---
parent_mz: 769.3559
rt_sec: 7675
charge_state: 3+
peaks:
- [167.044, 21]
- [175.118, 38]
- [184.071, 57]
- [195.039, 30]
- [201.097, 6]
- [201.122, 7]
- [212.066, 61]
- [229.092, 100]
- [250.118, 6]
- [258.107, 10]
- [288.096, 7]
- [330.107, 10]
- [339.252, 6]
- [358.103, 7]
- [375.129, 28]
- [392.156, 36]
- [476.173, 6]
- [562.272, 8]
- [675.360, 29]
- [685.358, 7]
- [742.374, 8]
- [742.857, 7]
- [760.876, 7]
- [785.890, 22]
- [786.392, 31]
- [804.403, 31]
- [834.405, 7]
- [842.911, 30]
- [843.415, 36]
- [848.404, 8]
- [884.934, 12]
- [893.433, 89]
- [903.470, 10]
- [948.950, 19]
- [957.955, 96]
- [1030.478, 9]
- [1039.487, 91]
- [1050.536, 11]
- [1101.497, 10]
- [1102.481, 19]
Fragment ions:
- 175.118: y1
- 201.097: a2
- 212.066: b2-NH3
- 229.092: b2
- 375.129: b3-NH3
- 392.156: b3
- 562.272: y4
- 675.360: y5
- 685.358: y10 2+
- 742.374: y11 2+
- 785.890: y12 2+
- 786.392: y6-H2O
- 804.403: y6
- 834.405: y13-NH3 2+
- 842.911: y13 2+
- 843.415: y13 2+ 13C
- 884.934: y14-NH3 2+
- 893.433: y14 2+
- 903.470: y7
- 948.950: y15-H2O 2+
- 957.955: y15 2+
- 1030.478: y16-H2O 2+
- 1039.487: y16 2+
- 1050.536: y8
Call: NNYETNSNYRFVELC(cam)VQR [confident, 99%]
Mods: carbamidomethylation on C15; Molecular formula: C98H148N30O33S; Calculated monoisotopic mass: 2305.0546 Da; Precursor mass error: -3.8 ppm; Explained intensity: 79%

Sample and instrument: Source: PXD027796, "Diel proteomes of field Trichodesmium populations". Sample details: organism: Trichodesmium; material: colonies of mixed morphology; setting: open ocean surface, subtropical Atlantic; extract: SDS protein extract, tryptic digest. The protease here was trypsin. The spectra were recorded on Q Exactive HF.